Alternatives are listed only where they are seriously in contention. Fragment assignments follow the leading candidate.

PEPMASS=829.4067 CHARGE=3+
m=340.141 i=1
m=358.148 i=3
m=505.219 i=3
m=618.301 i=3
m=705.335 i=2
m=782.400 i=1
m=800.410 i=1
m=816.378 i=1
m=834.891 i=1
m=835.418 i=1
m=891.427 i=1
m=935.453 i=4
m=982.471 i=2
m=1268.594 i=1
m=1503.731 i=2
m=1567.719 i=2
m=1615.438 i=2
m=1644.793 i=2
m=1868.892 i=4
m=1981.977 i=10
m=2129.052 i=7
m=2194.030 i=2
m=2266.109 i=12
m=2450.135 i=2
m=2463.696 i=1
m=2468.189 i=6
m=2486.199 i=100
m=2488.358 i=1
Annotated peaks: y14 (1567.719); y15++ (834.891); y16++ (891.427); y17 (1868.892); y18 (1981.977); y19 (2129.052); y20 (2266.109); b3 (358.148); b4 (505.219); b5 (618.301); b6 (705.335); b13 (1503.731); b3-H2O (340.141); b7-H2O (800.410); precursor (2486.199)
Plausible peptides:
- GYHFLSITGDKFHSDTVESAFK (probable, 90%)
Molecular formula: C114H164N28O35 | Calculated mass: 2485.1914 Da | Bonds covered: 8 of 21 | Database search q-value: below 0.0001 | Measured neutral mass: 2485.198 Da | Residues whose order the peaks leave open: G1-Y2, G9-H13, S14-K22

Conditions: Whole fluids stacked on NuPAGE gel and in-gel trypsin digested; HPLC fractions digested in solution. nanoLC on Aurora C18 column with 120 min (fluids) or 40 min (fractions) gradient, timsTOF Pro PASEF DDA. Proteolytic enzyme: trypsin. Instrument for these spectra: timsTOF Pro.